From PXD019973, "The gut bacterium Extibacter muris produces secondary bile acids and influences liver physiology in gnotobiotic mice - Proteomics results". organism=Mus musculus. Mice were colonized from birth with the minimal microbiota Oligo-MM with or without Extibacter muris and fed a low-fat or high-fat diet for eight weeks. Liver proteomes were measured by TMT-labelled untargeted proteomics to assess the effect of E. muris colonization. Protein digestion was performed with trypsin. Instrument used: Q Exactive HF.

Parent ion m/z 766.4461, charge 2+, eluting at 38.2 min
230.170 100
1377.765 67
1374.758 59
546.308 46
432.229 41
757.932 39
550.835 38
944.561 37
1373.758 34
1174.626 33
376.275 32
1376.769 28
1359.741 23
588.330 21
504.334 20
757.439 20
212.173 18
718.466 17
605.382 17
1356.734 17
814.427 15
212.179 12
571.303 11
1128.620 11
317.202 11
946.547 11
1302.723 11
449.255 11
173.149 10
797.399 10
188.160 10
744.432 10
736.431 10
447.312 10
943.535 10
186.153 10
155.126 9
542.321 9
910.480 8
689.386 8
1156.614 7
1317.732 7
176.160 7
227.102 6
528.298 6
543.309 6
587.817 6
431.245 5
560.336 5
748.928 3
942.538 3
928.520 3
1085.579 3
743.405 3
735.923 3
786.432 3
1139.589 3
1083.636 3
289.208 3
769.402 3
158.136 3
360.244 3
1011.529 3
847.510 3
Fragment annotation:
mz,ion
376.28,y1
447.31,y2
504.33,y3
605.38,y4
718.47,y5
847.51,y6
944.56,y7
550.84,y8^2
317.20,b1
432.23,b2
588.33,b3
814.43,b5
1085.58,b8
1156.61,b9
1083.64,y8-NH3
542.32,y8-NH3^2
571.30,b3-NH3
797.40,b5-NH3
910.48,b6-NH3
1011.53,b7-NH3
1139.59,b9-NH3
289.21,a1
560.34,a3
786.43,a5
1128.62,a9
757.44,precursor-H2O^2
757.93,precursor-NH3^2
230.17,whole tag
What it could be:
1. (tmt)-SDRPELTGAK(tmt) (confident)
Modified residues: a TMT 6/10/11-plex tag on the N-terminus and a TMT 6/10/11-plex tag on K10; Formula: C60[13C]8H116N16[15N]2O21; Theoretical neutral mass: 1530.8772 Da; Backbone bonds with an ion: 9 of 9; Taxon: Mus musculus; Neutral mass: 1530.878 Da